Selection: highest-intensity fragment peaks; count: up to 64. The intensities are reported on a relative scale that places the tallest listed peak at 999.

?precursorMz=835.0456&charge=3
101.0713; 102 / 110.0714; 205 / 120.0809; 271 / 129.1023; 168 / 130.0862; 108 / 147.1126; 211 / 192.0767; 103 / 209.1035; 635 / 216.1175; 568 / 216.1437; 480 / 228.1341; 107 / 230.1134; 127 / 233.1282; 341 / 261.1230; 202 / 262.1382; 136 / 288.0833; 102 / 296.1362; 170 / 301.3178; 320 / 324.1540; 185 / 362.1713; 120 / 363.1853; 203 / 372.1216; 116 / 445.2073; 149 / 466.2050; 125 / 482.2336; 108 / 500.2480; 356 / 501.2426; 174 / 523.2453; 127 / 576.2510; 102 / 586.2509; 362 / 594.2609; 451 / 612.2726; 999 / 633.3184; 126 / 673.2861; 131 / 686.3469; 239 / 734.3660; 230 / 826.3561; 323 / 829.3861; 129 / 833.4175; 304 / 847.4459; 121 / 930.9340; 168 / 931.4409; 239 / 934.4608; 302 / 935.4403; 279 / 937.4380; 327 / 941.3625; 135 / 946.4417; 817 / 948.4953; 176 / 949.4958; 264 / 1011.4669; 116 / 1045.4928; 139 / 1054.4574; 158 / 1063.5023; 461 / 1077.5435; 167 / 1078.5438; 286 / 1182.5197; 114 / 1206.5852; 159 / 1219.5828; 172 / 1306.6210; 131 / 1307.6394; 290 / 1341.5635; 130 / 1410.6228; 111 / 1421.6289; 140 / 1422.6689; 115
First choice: AHSSTQPPEFDSGVETFSVHTDK
Match probability: 90%
Chemical formula: C108H159N29O40
Calculated monoisotopic mass: 2502.1299 Da
Error: -6.0 ppm
Explained intensity: 59%
Bond coverage: 16 of 22
Source protein: Tight junction protein 1 (Tjp1, P39447)
Position in protein: 1574-1596
Protein's organism: Mus musculus
Order not shown by the fragments: A1-H2, S4-Q6, P7-E9, S18-V19
Labelled peaks: [(147.1126, "y1"), (262.1382, "y2"), (363.1853, "y3"), (500.2480, "y4"), (686.3469, "y6"), (833.4175, "y7"), (934.4608, "y8"), (1063.5023, "y9"), (1219.5828, "y11"), (1306.6210, "y12"), (1421.6289, "y13"), (946.4417, "y17(2+)"), (209.1035, "b2"), (296.1362, "b3"), (612.2726, "b6"), (935.4403, "b9"), (1341.5635, "b13"), (129.1023, "y1-H2O"), (130.0862, "y1-NH3"), (482.2336, "y4-H2O"), (1045.4928, "y9-H2O"), (523.2453, "y9-H2O(2+)"), (937.4380, "y17-H2O(2+)"), (466.2050, "b5-H2O"), (594.2609, "b6-H2O"), (829.3861, "prec-NH3(3+)"), (230.1134, "int. TQ"), (324.1540, "int. PPE"), (586.2509, "int. PPEFD"), (673.2861, "int. PPEFDS"), (101.0713, "imm. Q"), (110.0714, "imm. H"), (120.0809, "imm. F")]

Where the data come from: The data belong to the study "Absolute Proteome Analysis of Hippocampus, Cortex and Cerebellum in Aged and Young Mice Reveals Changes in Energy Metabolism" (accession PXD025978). Organism of origin: Mus musculus. Label-free total protein approach proteomics comparing young (1 month) and aged (22 month) mouse brains. Hippocampus, frontal cortex and cerebellum from five animals per age group were analysed to assess age-related changes in energy metabolism and neurotransmission proteins. Experimental condition: strain: C57BL/10J; extract: SDS lysate, MED FASP LysC and trypsin digest. The proteins had been digested by trypsin. Which instrument and fragmentation? Q Exactive HF and HCD.